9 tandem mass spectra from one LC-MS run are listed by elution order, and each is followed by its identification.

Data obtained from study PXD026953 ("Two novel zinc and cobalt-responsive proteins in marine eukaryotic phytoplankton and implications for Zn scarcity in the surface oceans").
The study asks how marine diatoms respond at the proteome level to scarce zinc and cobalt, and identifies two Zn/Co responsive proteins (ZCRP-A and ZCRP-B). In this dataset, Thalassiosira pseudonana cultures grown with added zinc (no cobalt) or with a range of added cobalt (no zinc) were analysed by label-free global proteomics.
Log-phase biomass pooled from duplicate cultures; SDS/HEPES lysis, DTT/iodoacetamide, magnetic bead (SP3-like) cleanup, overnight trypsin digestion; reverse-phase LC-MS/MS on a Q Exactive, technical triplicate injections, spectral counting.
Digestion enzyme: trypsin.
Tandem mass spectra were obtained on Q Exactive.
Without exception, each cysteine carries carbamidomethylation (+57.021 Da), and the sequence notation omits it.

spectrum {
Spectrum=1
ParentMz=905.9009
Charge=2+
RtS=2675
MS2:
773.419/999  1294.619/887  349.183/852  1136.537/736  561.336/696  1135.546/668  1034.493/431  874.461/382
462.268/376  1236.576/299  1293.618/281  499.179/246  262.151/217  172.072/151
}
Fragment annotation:
y(2)+ 262.151
y(3)+ 349.183
y(4)+ 462.268
y(5)+ 561.336
y(7)+ 773.419
y(8)+ 874.461
y(9)+ 1034.493
y(10)+ 1135.546
y(11)+ 1236.576
y(12)+ 1293.618
b(5)-H2O+ 499.179
int GN 172.072
y(12)+ M+1 1294.619
Candidate peptides:
#1 ESGNEGTTCTPDVISSR with an M+1 precursor: 0.99
PTMs: only the fixed ones | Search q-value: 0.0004

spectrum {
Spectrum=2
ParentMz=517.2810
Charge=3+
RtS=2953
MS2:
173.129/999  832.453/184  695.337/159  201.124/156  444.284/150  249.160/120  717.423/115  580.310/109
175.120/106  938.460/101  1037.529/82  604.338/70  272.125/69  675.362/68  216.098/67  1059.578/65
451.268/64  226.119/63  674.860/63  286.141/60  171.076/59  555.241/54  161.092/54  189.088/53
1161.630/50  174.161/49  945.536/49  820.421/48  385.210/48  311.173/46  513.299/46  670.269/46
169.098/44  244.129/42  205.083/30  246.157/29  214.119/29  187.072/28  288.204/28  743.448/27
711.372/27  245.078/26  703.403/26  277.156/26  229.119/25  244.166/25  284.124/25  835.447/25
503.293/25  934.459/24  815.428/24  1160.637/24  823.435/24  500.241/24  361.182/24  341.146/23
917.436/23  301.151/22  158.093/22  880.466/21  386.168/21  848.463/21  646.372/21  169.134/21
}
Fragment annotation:
y(4)+ 503.293
y(5)+ 604.338
y(6)+ 717.423
y(7)+ 832.453
y(8)+ 945.536
y(9)+ 1059.578
y(10)+ 1160.637
y(12)++ 674.860
b(2)+ 201.124
y(7)-NH3+ 815.428
a(2)+ 173.129
int ST-CO 161.092
int ST-H2O 171.076
int ST 189.088
int TN 216.098
int LD 229.119
y(12)++ M+1 675.362
y(10)+ M+1 1161.630
Candidate peptides:
#1 SISTTNLDLTNNKK with an M+1 precursor: 0.99
PTMs: none | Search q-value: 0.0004

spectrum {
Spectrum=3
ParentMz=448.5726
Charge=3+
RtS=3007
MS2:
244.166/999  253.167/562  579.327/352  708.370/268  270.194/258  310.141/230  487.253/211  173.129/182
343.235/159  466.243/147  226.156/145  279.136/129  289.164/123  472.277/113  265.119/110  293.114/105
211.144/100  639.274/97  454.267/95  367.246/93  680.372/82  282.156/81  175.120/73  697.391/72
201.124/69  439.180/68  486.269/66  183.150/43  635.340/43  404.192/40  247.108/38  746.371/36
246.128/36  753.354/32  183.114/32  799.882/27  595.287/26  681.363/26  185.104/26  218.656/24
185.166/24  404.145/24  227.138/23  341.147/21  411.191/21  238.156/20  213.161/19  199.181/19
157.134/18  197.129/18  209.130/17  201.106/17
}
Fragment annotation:
y(2)+ 244.166
y(3)+ 343.235
y(4)+ 472.277
y(5)+ 635.340
b(2)+ 270.194
b(3)+ 367.246
b(5)+ 579.327
b(6)+ 708.370
y(2)-H2O+ 226.156
y(2)-NH3+ 227.138
y(4)-H2O+ 454.267
y(6)-H2O+ 746.371
b(2)-NH3+ 253.167
b(3)-H2O++ 175.120
a(6)+ 680.372
int VP 197.129
int EY-CO 265.119
int EY 293.114
int PPD 310.141
int PPDE 439.180
int RPPD 466.243
Candidate peptides:
#1 IRPPDEYEVPK with an M+1 precursor: 0.99
PTMs: none | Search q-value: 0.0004

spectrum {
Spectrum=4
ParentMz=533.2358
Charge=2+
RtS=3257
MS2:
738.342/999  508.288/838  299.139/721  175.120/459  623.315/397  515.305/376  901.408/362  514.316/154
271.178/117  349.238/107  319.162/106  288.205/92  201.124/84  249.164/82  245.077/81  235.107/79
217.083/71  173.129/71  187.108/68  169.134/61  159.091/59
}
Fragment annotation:
y(1)+ 175.120
y(2)+ 288.205
y(4)+ 508.288
y(5)+ 623.315
y(6)+ 738.342
y(7)+ 901.408
y(2)-NH3+ 271.178
a(2)+ 299.139
Candidate peptides:
#1 YYDDGYLR with an M+1 precursor: 0.90
PTMs: none | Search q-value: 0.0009

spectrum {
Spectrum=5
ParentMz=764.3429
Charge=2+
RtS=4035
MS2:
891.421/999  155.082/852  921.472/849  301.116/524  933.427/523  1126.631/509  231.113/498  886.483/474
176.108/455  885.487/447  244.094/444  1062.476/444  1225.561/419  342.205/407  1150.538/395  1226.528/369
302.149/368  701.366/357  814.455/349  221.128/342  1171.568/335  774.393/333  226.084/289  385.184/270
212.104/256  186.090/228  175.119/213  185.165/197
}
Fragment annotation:
y(1)+ 175.119
y(8)+ 933.427
y(9)+ 1062.476
b(2)+ 155.082
b(3)+ 302.149
Candidate peptides:
#1 GPFYETNIEDEGR with an M+1 precursor: 0.90
PTMs: none | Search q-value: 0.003

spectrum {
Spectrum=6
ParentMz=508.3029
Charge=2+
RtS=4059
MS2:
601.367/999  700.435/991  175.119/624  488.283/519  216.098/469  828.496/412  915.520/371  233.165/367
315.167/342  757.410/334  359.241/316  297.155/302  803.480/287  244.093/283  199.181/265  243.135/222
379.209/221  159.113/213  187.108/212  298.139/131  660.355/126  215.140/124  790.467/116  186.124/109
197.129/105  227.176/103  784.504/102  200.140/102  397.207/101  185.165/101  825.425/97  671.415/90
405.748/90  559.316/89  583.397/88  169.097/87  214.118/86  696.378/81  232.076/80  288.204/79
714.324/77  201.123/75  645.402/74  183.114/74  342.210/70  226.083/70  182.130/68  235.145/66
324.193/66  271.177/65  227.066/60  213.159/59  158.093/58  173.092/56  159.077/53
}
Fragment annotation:
y(1)+ 175.119
y(2)+ 288.204
y(3)+ 359.241
y(4)+ 488.283
y(5)+ 601.367
y(6)+ 700.435
y(7)+ 828.496
y(8)+ 915.520
b(2)+ 187.108
b(3)+ 315.167
y(1)-NH3+ 158.093
y(2)-NH3+ 271.177
y(3)-NH3+ 342.210
y(7)-H2O++ 405.748
b(2)-H2O+ 169.097
b(3)-H2O+ 297.155
b(3)-NH3+ 298.139
b(4)-NH3+ 397.207
a(2)+ 159.113
int VL-CO 185.165
int VL 213.159
int LE-CO 215.140
int SQ 216.098
int LE 243.135
Candidate peptides:
#1 VSQVLEALR with an M+1 precursor: 0.99
PTMs: none | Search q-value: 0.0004

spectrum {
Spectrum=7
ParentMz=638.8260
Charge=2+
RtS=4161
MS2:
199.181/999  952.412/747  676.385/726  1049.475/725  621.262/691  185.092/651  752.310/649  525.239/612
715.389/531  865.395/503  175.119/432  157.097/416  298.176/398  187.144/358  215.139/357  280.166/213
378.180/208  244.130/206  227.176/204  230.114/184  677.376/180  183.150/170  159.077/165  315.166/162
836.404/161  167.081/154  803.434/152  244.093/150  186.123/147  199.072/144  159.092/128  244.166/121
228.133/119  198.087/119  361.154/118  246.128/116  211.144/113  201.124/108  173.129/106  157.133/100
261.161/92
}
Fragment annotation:
y(3)+ 378.180
y(5)+ 621.262
y(6)+ 752.310
y(7)+ 865.395
y(8)+ 952.412
y(9)+ 1049.475
y(9)++ 525.239
b(2)+ 227.176
y(2)-NH3+ 201.124
y(3)-NH3+ 361.154
a(2)+ 199.181
int PS-CO 157.097
int PS-H2O 167.081
int LP-CO 183.150
int PS 185.092
int LP 211.144
int NE 244.093
int LPS-H2O 280.166
int LPS 298.176
Candidate peptides:
#1 ILPSLMNECAK with an M+1 precursor: 0.99
PTMs: only the fixed ones | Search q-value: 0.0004

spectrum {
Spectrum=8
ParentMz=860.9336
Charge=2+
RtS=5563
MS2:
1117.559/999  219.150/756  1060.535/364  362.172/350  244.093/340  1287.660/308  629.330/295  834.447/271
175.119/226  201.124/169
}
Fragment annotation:
y(7)+ 834.447
y(9)+ 1060.535
y(10)+ 1117.559
y(12)+ 1287.660
b(3)+ 362.172
a(2)+ 219.150
int DAG 244.093
Candidate peptides:
#1 FVDAGLGPEGEWTTLK with an M+1 precursor: 0.90
PTMs: none | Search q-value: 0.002

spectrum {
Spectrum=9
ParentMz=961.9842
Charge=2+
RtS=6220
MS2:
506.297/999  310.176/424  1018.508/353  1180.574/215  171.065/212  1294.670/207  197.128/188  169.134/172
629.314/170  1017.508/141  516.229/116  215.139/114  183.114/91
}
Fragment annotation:
y(2)+ 310.176
y(4)+ 506.297
y(8)+ 1017.508
y(9)+ 1180.574
b(2)+ 215.139
b(5)+ 516.229
b(6)+ 629.314
b(2)-H2O+ 197.128
y(8)+ M+1 1018.508
Candidate peptides:
#1 LTADDLLYYNYAPVYK with an M+1 precursor: 0.90
PTMs: none | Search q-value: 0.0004